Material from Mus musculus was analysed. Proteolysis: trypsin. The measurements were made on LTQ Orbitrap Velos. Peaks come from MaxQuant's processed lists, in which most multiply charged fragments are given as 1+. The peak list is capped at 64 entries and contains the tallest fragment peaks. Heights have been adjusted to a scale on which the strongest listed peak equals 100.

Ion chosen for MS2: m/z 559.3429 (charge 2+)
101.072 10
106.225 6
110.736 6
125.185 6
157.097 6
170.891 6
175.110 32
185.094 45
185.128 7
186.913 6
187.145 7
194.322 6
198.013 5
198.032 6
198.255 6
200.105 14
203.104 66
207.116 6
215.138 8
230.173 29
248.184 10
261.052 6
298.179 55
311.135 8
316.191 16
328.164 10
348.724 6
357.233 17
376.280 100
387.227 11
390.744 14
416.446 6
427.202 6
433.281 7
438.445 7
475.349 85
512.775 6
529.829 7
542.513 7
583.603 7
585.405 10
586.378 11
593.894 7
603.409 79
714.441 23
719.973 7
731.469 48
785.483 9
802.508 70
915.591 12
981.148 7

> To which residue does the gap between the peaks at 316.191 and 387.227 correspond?
The residue mass of alanine (A) is 71.037, which matches the gap of 71.036.

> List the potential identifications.
TTIAQQVK[+229.1629] - 0.99

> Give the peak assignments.
376.280 is y1; 475.349 is y2; 603.409 is y3; 802.508 is y5; 203.104 is b2; 298.179 is b3-H2O; 731.469 is y4; 185.094 is b2-H2O; 175.110 is a2; 230.173 is whole tag; 714.441 is y4-NH3; 316.191 is b3; 200.105 is int. AQ; 915.591 is y6; 586.378 is y3-NH3; 387.227 is b4; 101.072 is immonium Q; 328.164 is int. AQQ; 785.483 is y5-NH3

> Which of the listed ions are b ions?
b2, b3 and b4.